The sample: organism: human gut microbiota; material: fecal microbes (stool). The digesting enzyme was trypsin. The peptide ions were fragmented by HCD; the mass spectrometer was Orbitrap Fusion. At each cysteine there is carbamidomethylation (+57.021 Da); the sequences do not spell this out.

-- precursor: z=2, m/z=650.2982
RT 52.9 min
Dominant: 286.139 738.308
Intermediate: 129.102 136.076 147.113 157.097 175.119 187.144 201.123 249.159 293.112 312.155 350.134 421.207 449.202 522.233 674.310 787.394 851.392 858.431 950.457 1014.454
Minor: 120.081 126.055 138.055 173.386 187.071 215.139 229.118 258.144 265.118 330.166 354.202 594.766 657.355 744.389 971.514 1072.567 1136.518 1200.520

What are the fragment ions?
175.119 [y1+]; 522.233 [y4+]; 738.308 [y6+]; 851.392 [y7+]; 1014.454 [y8+]; 1200.520 [y10+]; 157.097 [b2+]; 286.139 [b3+]; 449.202 [b4+]; 674.310 [y6-CH4SO+]; 787.394 [y7-CH4SO+]; 950.457 [y8-CH4SO+]; 1136.518 [y10-CH4SO+]; 129.102 [a2+]; 258.144 [a3+]; 421.207 [a4+]; 187.071 [int(GE)]; 201.123 [int(IS)]; 265.118 [int(EY-CO)]; 293.112 [int(EY)]; 312.155 [int(ISE-H2O)]; 330.166 [int(ISE)]; 350.134 [int(GEY)]; 136.076 [Imm-Y]

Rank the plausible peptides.
  VGEYISEAM[Oxidation]ER, firm